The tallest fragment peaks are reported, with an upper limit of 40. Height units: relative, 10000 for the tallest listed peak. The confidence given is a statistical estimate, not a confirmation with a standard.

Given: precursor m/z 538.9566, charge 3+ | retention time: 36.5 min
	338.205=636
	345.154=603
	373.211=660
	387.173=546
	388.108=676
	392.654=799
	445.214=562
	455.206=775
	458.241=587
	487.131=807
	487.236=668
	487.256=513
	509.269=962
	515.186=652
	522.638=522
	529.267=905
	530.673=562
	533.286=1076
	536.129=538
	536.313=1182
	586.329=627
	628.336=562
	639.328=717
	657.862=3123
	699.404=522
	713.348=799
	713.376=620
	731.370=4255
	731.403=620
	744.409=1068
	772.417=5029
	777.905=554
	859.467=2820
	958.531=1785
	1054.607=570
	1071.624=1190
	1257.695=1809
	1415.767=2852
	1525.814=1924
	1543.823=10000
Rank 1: AGATGWIVKPFNPEK
Match confidence: 99%
Modifications: none
Theoretical neutral mass: 1613.8566 Da
Explained intensity: 72%
Bond coverage: 10 of 14
Protein match: Chemotaxis receiver domain protein cheYI (cheYI, A0A0H3C4N9)
Taxon: Caulobacter vibrioides
Neutral mass: 1613.848 Da
Explained peaks: 1543.82 is y14, 772.42 is y14²⁺, 731.37 is y6, 657.86 is y11²⁺, 1415.77 is y12, 859.47 is y7, 1525.81 is y14-H2O, 1257.70 is y10, 958.53 is y8, 1071.62 is y9, 536.31 is y9²⁺, 533.29 is precursor-NH3³⁺, 639.33 is b7-H2O, 373.21 is y3, 345.15 is int TGW, 458.24 is int TGWI, 487.26 is y4

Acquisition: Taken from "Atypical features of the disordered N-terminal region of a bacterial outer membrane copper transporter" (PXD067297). The origin of the sample is Caulobacter vibrioides NA1000. Recorded for this sample: strain: NA1000; medium: PYE. The digestion used trypsin. Run on timsTOF Pro.